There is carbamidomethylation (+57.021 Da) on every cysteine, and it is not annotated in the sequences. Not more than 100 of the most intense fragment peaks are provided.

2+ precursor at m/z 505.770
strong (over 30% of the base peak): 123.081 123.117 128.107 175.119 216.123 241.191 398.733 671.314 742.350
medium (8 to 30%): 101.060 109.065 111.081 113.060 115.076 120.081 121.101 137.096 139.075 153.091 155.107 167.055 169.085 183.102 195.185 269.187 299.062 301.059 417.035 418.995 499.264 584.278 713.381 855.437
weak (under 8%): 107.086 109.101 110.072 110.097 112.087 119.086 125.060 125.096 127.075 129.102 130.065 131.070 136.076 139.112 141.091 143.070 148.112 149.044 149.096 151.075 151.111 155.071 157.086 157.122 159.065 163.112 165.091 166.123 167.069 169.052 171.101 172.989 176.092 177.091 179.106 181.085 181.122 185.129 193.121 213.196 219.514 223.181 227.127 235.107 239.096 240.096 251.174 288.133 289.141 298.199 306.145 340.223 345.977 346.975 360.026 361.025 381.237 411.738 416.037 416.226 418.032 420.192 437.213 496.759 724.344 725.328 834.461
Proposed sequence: [Acetyl]-LLASFFDR (0.99)
Formula: C48H71N11O13; Monoisotopic mass: 1009.5233 Da; Intensity explained: 38%; Bond coverage: 6 of 7; Taxon: Homo sapiens; Residues whose order the peaks leave open: F6-D7
Interpreted peaks: 112.087 [immonium R-NH3]; 120.081 [immonium F]; 128.107 [a1]; 175.119 [y1]; 241.191 [a2]; 251.174 [b2-H2O]; 269.187 [b2]; 288.133 [int. ASF-H2O]; 306.145 [int. ASF]; 340.223 [b3]; 420.192 [y3-NH3]; 437.213 [y3]; 496.759 [precursor-H2O++]; 584.278 [y4]; 671.314 [y5]; 724.344 [y6-H2O]; 725.328 [y6-NH3]; 742.350 [y6]; 855.437 [y7]

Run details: Species of origin: Homo sapiens. Sample details: tag: FLAG. Protein cleavage by trypsin. Fragment ions were generated by HCD.